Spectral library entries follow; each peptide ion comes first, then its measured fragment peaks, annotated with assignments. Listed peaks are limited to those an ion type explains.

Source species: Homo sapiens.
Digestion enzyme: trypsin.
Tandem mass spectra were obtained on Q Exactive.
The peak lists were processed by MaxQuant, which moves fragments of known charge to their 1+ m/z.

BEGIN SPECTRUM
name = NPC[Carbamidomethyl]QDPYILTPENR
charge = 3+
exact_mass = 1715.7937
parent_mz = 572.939
136.075, 80 Imm-Y
175.119, 20 y1
212.102, 16 b2
258.132, 23 y4^2
289.160, 21 y2
515.256, 100 y4
615.224, 25 b5
616.304, 39 y5
729.389, 67 y6
875.329, 23 b7
END SPECTRUM
Chance of being right: 99%

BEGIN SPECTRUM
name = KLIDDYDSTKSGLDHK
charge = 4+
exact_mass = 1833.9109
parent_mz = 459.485
129.102, 95 y1-H2O
130.086, 22 y1-NH3
136.076, 100 Imm-Y
147.113, 30 y1
266.161, 10 y2-H2O
284.171, 19 y2
337.258, 5 b3-H2O
355.270, 7 b3
392.720, 2 y7^2
399.199, 2 y3
470.296, 6 b4
477.753, 5 y9-H2O^2
535.266, 9 y10-H2O^2
567.317, 2 b5-H2O
569.302, 3 y5
585.325, 28 b5
638.324, 7 y6-H2O
748.392, 2 b6
784.426, 2 y7
972.512, 11 y9
1087.540, 11 y10
END SPECTRUM
Chance of being right: 99%

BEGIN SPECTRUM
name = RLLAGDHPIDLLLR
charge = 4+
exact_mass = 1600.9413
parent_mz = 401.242
112.087, 5 Imm-R-NH3
157.108, 13 y1-H2O
158.092, 10 y1-NH3
175.119, 50 y1
183.149, 21 int(PI-CO)
199.180, 15 int(LL-CO)
201.148, 3 y3^2
211.144, 7 int(PI)
227.176, 6 int(LL)
235.117, 2 int(HP)
242.197, 19 a2
253.094, 3 int(DH)
253.165, 5 b2-NH3
270.192, 40 b2
271.173, 11 y2-NH3
288.203, 80 y2
310.115, 10 int(GDH)
326.170, 33 int(PID)
355.280, 15 a3
366.248, 2 b3-NH3
381.152, 5 int(AGDH)
383.275, 35 b3
420.272, 2 y7^2
430.741, 2 b8^2
439.256, 2 int(PIDL)
487.282, 3 b9^2
488.803, 2 y8^2
514.370, 12 y4
535.794, 3 b10-H2O^2
565.818, 2 y10-H2O^2
601.335, 2 b11^2
610.346, 6 y11^2
626.361, 33 b6
629.399, 7 y5
742.483, 6 y6
745.410, 2 b7-H2O
746.392, 2 b7-NH3
763.420, 69 b7
801.472, 17 p^2
839.534, 45 y7
1088.584, 100 b10
END SPECTRUM
Chance of being right: 99%

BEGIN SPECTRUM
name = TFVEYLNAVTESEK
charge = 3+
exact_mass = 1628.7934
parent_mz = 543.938
120.081, 73 Imm-F
129.102, 53 y1-H2O
130.086, 10 y1-NH3
136.076, 40 Imm-Y
147.113, 30 y1
158.092, 8 int(NA-CO)
183.113, 4 int(VT-H2O)
186.087, 7 int(NA)
199.072, 5 int(ES-H2O)
201.123, 18 int(VT)
203.102, 6 int(TE-CO)
217.083, 4 int(ES)
221.128, 92 a2
228.135, 7 int(LN)
229.118, 23 int(VE)
231.097, 18 int(TE)
249.123, 35 b2
258.144, 8 y2-H2O
276.154, 13 y2
293.113, 7 int(EY)
348.193, 22 b3
363.188, 54 y3
392.180, 6 int(VEY)
459.222, 7 b4-H2O
474.221, 5 y4-H2O
477.235, 21 b4
492.229, 17 y4
593.278, 100 y5
622.283, 6 b5-H2O
640.297, 17 b5
692.345, 44 y6
763.379, 16 y7
877.433, 17 y8
END SPECTRUM
Chance of being right: 99%